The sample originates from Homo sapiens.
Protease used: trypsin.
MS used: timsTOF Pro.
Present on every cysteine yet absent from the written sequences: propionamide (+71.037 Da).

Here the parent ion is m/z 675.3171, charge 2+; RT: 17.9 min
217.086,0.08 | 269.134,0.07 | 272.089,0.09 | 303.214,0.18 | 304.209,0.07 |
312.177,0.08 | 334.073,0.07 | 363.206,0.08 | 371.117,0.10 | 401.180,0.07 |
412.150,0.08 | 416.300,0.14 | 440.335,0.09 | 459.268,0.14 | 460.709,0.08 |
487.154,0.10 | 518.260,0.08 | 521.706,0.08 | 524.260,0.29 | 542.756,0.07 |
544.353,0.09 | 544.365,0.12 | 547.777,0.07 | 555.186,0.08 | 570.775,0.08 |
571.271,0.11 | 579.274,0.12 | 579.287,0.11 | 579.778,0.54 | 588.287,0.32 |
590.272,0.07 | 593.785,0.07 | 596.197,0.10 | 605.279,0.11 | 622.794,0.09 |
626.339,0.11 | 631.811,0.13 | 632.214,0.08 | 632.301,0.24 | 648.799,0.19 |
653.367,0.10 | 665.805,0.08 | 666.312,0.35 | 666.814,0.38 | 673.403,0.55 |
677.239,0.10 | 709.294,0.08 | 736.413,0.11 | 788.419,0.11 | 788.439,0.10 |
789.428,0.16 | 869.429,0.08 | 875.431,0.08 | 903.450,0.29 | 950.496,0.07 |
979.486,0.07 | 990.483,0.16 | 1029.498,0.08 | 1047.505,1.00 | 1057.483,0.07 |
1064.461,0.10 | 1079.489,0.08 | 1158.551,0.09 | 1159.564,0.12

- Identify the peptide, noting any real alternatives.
  SSQGSDDEQIKR (confidence 0.99)

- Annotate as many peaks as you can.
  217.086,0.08 unknown | 269.134,0.07 unknown | 272.089,0.09 unknown | 303.214,0.18 y2 | 304.209,0.07 unknown |
312.177,0.08 unknown | 334.073,0.07 unknown | 363.206,0.08 unknown | 371.117,0.10 unknown | 401.180,0.07 unknown |
412.150,0.08 unknown | 416.300,0.14 y3 | 440.335,0.09 unknown | 459.268,0.14 unknown | 460.709,0.08 unknown |
487.154,0.10 unknown | 518.260,0.08 unknown | 521.706,0.08 unknown | 524.260,0.29 y9^2 | 542.756,0.07 unknown |
544.353,0.09 y4 | 544.365,0.12 unknown | 547.777,0.07 unknown | 555.186,0.08 unknown | 570.775,0.08 unknown |
571.271,0.11 unknown | 579.274,0.12 unknown | 579.287,0.11 y10-H2O^2 | 579.778,0.54 y10-NH3^2 | 588.287,0.32 y10^2 |
590.272,0.07 unknown | 593.785,0.07 unknown | 596.197,0.10 unknown | 605.279,0.11 unknown | 622.794,0.09 y11-H2O^2 |
626.339,0.11 unknown | 631.811,0.13 y11^2 | 632.214,0.08 unknown | 632.301,0.24 unknown | 648.799,0.19 unknown |
653.367,0.10 unknown | 665.805,0.08 unknown | 666.312,0.35 precursor-H2O^2 | 666.814,0.38 precursor-NH3^2 | 673.403,0.55 y5 |
677.239,0.10 b7 | 709.294,0.08 unknown | 736.413,0.11 unknown | 788.419,0.11 y6 | 788.439,0.10 unknown |
789.428,0.16 unknown | 869.429,0.08 unknown | 875.431,0.08 unknown | 903.450,0.29 y7 | 950.496,0.07 unknown |
979.486,0.07 unknown | 990.483,0.16 y8 | 1029.498,0.08 y9-H2O | 1047.505,1.00 y9 | 1057.483,0.07 unknown |
1064.461,0.10 unknown | 1079.489,0.08 unknown | 1158.551,0.09 y10-NH3 | 1159.564,0.12 unknown

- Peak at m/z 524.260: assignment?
  m/z 524.260 is assigned as y9^2, that is, the last 9 residues (GSDDEQIKR), charge 2+.